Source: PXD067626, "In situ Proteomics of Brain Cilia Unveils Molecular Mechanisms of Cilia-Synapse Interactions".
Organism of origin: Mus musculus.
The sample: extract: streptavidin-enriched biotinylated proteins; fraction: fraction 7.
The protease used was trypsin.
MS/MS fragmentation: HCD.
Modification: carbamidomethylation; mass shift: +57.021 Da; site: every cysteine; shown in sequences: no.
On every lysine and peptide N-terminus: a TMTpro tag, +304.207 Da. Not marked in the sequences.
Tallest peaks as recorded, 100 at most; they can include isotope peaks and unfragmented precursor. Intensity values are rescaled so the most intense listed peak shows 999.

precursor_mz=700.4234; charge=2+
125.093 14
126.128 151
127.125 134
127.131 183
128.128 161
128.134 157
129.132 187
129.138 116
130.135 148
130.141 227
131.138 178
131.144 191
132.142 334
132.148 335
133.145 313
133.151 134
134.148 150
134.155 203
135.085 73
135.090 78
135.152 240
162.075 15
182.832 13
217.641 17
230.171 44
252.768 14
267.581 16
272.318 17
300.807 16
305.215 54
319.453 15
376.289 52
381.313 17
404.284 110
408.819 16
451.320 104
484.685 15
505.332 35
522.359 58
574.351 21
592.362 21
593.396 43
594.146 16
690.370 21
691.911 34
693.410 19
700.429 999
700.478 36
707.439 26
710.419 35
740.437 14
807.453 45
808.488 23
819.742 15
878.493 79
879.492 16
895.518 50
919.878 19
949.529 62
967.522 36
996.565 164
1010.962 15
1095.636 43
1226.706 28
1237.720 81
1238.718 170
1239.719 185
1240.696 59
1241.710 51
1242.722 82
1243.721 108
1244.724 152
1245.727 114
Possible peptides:
1. VTSTNAAK (prob. 99%)
Chemical formula: C48[13C]14H108N12[15N]4O19 | Monoisotopic mass: 1398.8328 Da | Stretches of unproven order: none
Labelled peaks:
451.320 y1+ +K
522.359 y2+ +A
593.396 y3+ +A
707.439 y4+ +N
808.488 y5+ +T
895.518 y6+ +S
996.565 y7+ +T
404.284 b1+ +V
505.332 b2+ +T
592.362 b3+ +S
693.410 b4+ +T
807.453 b5+ +N
878.493 b6+ +A
949.529 b7+ +A
574.351 b3-H2O+
376.289 a1+
691.911 precursor-NH3++
700.429 precursor++
305.215 whole tag
126.128 tag reporter
127.125 tag reporter
127.131 tag reporter
128.128 tag reporter
128.134 tag reporter
129.132 tag reporter
129.138 tag reporter
130.135 tag reporter
130.141 tag reporter
131.138 tag reporter
131.144 tag reporter
132.142 tag reporter
132.148 tag reporter
133.145 tag reporter
133.151 tag reporter
134.148 tag reporter
134.155 tag reporter
135.152 tag reporter
879.492 b6+ M+1